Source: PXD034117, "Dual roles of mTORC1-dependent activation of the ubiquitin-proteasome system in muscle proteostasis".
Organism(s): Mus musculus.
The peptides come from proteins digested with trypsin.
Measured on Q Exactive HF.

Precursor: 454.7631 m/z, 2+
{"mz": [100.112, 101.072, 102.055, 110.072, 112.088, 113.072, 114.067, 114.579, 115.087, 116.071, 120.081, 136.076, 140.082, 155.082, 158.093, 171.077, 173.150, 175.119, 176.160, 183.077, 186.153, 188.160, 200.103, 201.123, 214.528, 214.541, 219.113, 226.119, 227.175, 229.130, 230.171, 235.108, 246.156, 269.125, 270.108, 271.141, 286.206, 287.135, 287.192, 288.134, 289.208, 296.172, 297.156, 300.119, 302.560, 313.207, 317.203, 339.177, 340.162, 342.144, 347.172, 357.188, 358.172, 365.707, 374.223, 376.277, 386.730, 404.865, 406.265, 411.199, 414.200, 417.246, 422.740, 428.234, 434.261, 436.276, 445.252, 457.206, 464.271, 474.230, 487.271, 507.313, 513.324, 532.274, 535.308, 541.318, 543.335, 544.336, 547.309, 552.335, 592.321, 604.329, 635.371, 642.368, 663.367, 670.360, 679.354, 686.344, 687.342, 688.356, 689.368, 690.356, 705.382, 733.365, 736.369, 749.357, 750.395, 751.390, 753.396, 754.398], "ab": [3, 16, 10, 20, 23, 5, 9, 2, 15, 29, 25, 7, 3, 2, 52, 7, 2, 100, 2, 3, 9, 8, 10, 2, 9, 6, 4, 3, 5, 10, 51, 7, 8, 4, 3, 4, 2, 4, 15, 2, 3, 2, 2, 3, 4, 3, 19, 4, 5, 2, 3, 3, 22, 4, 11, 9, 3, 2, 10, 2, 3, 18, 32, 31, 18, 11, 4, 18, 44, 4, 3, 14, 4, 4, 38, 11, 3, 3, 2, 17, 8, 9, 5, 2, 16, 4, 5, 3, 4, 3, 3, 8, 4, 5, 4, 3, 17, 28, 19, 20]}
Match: [TMT6plex]-SGFAAAR 90%
PTMs: a TMT 6/10/11-plex tag on the N-terminus
Molecular formula: C37[13C]4H66N11[15N]O11
Mass error: +4.2 ppm
Backbone bonds with an ion: 4 of 6
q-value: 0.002
Protein's organism: Mus musculus
Order taken from the database: F3-A5
Peaks accounted for: y1 (175.119) | y2 (246.156) | b1 (317.203) | b2 (374.223) | b5 (663.367) | y1-NH3 (158.093) | y2-NH3 (229.130) | a1 (289.208) | a5 (635.371) | int(GFAA) (347.172) | imm. R-NH3 (112.088) | imm. F (120.081) | cleaved tag (230.171)